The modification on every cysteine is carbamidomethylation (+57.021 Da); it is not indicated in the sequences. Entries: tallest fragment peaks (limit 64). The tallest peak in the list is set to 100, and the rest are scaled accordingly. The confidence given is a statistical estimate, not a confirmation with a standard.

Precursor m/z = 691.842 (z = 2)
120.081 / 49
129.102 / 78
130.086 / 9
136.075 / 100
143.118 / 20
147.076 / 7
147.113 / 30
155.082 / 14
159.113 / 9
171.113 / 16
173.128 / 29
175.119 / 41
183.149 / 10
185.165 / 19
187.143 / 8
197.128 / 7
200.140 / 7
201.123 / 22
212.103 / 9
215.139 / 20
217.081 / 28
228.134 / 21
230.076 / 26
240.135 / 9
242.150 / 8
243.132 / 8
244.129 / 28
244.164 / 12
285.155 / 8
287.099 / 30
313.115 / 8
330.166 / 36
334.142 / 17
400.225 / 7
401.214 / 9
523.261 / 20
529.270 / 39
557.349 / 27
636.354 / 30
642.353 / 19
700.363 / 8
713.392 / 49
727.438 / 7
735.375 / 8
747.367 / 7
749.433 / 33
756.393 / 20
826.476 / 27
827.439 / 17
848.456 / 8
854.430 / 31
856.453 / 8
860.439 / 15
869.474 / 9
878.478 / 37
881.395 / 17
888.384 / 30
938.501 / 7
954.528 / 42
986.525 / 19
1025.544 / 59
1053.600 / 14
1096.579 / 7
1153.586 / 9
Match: DNGAFELIQGYR [99%]
Mods: none | Neutral mass: 1381.669 Da | Residues whose order the peaks leave open: D1-N2, Q9-Y11
Peak labels:
m/z 136.075: imm Y
m/z 1025.544: y_8
m/z 120.081: imm F
m/z 175.119: y_1
m/z 878.478: y_7
m/z 749.433: y_6
m/z 287.099: b_3
m/z 636.354: y_5
m/z 230.076: b_2
m/z 523.261: y_4
m/z 1153.586: y_10
m/z 1096.579: y_9

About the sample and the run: Proteins were proteolysed with trypsin. Method used for fragmentation: HCD.